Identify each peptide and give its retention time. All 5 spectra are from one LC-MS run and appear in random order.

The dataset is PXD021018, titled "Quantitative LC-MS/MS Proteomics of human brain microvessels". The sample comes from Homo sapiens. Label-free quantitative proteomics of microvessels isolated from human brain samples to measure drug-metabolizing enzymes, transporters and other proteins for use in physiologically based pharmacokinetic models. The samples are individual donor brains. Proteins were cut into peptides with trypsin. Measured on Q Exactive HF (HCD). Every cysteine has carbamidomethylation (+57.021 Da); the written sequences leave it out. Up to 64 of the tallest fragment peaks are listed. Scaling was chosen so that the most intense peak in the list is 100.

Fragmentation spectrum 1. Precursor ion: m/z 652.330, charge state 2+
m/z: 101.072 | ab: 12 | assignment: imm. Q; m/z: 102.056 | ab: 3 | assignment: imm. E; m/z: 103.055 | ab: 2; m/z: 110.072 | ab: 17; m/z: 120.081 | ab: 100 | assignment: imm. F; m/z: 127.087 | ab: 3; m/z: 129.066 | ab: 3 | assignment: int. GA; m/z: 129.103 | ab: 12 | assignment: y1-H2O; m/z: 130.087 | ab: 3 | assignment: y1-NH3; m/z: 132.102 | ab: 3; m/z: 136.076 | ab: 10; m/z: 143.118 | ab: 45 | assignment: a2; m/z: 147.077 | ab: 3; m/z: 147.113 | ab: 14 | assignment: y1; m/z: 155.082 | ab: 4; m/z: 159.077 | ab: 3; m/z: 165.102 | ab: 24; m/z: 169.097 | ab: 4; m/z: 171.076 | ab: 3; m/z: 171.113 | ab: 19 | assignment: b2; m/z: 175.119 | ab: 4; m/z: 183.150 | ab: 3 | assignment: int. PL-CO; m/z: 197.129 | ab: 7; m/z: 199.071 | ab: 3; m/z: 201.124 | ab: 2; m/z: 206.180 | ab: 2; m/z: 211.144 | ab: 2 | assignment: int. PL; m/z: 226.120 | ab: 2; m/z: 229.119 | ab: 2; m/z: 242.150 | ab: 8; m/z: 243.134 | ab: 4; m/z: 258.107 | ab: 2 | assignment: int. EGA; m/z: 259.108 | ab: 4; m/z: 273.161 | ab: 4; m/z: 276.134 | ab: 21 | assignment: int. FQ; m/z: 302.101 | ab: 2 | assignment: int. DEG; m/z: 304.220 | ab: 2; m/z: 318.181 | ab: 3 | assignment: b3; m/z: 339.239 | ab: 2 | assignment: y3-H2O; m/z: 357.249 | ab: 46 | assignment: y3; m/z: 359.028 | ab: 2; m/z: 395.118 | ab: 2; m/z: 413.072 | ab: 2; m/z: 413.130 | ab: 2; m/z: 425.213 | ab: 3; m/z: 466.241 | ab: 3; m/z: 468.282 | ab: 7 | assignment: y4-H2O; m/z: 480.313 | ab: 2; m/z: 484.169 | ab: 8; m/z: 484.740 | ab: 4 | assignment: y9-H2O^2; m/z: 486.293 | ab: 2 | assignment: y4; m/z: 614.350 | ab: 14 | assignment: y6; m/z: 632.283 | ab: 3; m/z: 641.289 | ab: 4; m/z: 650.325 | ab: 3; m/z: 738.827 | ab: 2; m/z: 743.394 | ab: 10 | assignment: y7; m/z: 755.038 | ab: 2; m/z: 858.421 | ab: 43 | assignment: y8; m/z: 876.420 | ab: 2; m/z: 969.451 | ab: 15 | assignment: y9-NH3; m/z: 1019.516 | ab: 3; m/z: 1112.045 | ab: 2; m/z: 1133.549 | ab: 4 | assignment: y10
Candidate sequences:
1. AVFQDEGAEPLK	secure
tR = 53.0 min

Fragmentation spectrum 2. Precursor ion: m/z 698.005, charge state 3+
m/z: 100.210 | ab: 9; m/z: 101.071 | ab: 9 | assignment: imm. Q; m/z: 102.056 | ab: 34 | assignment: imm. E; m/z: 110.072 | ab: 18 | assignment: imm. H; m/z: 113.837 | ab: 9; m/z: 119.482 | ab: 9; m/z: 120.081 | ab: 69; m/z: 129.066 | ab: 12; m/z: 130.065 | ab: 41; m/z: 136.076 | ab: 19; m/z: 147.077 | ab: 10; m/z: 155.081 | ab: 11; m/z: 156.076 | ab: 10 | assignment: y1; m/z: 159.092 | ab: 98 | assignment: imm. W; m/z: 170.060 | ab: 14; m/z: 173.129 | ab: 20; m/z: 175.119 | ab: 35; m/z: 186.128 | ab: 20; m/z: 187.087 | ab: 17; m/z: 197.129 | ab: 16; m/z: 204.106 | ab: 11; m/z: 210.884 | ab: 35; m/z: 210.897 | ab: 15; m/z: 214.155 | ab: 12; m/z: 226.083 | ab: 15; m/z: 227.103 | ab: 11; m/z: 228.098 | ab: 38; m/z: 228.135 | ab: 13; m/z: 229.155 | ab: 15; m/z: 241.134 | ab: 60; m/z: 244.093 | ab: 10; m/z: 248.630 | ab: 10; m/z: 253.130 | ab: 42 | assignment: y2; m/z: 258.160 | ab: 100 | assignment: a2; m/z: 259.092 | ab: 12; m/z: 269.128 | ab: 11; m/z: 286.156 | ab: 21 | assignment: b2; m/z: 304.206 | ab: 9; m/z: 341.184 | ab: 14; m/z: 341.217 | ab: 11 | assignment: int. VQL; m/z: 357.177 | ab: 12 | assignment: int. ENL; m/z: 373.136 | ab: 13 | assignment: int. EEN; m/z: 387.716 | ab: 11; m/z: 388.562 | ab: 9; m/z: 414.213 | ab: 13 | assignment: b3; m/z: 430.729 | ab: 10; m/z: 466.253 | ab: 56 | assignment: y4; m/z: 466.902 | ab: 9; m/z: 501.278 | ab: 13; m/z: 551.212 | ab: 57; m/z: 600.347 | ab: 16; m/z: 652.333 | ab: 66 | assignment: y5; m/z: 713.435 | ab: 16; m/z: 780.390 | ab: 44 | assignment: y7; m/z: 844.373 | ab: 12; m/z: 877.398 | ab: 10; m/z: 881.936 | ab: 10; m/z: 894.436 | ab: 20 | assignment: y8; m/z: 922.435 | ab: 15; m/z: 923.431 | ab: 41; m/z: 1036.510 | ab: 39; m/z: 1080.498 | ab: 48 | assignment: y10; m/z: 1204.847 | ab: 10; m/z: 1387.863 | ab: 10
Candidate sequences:
1. WVQLEENLGENGAWGRPH	secure
tR = 111.3 min

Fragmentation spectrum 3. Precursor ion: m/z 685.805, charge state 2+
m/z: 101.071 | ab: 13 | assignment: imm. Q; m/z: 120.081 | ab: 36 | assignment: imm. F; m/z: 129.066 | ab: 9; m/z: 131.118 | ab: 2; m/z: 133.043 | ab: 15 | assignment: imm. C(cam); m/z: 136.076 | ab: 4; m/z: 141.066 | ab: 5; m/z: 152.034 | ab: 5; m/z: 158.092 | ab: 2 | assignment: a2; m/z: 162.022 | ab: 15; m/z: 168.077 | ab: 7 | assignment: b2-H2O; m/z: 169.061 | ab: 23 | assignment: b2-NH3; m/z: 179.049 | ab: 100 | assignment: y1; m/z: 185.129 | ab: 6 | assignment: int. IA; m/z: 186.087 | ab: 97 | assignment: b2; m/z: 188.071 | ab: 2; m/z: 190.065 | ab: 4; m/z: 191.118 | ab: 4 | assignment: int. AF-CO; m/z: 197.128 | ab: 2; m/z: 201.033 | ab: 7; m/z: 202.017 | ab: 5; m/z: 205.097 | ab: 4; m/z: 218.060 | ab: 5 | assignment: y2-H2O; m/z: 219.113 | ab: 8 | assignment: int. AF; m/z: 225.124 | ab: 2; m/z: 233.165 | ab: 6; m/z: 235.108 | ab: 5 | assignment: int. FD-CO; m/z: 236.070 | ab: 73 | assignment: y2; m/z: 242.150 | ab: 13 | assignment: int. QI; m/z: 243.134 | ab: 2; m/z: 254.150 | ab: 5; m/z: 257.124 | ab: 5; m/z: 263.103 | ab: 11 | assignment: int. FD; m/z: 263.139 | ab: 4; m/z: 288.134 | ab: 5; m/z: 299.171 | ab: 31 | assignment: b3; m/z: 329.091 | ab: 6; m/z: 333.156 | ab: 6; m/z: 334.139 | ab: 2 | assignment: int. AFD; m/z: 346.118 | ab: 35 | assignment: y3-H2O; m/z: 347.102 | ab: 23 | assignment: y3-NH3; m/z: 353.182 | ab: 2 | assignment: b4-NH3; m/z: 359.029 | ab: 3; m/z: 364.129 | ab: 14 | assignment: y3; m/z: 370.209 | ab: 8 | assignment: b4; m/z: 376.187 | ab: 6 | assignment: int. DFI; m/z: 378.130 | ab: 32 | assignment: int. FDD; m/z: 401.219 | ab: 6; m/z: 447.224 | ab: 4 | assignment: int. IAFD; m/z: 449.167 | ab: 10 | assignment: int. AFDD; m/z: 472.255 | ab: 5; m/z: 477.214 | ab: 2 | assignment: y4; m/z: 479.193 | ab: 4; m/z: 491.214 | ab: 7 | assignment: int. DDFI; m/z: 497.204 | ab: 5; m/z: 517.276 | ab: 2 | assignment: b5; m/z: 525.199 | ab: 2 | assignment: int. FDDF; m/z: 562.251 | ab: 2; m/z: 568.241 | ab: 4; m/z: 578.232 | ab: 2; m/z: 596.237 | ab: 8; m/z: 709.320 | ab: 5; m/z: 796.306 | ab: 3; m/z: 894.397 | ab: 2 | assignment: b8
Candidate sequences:
1. GQIAFDDFIQGC	secure
tR = 154.0 min

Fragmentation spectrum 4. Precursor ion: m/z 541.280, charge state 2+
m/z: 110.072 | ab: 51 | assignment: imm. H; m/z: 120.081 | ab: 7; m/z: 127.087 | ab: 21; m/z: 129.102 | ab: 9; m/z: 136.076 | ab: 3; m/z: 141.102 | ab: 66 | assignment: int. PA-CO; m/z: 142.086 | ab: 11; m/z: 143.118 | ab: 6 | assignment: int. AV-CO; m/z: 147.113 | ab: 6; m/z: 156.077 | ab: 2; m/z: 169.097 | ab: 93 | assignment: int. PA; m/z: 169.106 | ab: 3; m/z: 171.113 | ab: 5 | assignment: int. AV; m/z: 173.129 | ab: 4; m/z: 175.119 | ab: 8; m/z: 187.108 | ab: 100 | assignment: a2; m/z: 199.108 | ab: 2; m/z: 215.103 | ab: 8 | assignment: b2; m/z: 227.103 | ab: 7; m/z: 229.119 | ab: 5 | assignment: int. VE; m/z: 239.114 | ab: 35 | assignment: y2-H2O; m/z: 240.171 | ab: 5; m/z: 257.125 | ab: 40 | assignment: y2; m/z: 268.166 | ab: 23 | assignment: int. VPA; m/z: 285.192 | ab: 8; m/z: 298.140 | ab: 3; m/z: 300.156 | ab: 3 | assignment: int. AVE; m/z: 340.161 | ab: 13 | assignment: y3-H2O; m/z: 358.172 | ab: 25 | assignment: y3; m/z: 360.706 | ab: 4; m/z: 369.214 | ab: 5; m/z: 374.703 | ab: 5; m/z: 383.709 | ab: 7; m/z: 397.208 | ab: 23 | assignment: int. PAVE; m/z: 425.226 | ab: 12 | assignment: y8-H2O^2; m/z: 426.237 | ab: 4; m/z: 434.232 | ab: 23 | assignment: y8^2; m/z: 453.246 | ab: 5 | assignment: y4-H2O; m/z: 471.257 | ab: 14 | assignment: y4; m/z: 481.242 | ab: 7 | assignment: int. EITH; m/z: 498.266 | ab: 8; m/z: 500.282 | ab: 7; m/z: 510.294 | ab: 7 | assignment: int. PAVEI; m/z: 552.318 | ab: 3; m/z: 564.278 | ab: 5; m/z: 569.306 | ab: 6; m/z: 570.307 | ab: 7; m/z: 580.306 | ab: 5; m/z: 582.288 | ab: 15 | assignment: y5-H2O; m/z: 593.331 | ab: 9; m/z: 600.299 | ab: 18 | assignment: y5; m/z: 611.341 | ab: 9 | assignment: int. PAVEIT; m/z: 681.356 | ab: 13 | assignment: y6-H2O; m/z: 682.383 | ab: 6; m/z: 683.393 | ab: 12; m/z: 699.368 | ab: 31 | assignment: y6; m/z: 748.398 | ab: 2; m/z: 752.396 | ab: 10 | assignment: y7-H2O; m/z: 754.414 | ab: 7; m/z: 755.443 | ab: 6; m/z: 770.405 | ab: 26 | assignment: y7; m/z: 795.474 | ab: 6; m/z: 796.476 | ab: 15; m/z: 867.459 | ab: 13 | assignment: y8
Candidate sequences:
1. DVPAVEITHT	secure
tR = 48.0 min

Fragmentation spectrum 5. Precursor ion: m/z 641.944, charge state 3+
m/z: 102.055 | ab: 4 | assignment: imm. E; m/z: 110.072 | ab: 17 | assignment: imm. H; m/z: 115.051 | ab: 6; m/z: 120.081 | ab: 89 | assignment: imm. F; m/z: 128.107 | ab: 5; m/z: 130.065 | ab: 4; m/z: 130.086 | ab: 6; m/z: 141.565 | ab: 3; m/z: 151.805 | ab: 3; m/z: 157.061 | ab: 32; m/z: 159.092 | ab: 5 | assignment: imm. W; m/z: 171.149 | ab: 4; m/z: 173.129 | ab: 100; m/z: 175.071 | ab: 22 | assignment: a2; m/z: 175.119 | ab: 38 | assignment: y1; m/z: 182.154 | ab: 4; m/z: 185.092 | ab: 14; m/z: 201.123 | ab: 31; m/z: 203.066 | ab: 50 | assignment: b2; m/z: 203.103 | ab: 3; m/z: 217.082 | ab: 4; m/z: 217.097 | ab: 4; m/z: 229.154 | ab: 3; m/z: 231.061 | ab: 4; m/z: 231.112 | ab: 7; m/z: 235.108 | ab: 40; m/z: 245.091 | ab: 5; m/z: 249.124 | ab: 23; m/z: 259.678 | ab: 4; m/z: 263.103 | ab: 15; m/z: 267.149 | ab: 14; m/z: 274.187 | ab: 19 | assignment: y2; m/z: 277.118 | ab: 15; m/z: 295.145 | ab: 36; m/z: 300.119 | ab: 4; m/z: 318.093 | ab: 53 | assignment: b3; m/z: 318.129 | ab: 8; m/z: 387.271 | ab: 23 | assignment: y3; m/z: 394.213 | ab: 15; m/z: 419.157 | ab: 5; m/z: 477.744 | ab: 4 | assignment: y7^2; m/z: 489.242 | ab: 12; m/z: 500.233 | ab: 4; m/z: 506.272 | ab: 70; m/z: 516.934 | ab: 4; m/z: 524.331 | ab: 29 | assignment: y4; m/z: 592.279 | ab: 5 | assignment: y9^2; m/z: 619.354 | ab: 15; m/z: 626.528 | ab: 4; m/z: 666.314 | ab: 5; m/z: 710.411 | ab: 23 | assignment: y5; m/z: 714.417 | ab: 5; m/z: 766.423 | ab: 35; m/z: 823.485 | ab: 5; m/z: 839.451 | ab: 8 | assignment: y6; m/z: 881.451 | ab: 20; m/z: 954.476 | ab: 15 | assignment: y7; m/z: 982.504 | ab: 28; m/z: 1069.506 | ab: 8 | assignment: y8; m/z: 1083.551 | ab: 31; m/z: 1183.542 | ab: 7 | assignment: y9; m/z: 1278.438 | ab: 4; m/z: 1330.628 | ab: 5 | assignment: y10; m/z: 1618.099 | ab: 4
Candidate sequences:
1. SDDFEFNDDEWHLVR	secure
tR = 137.0 min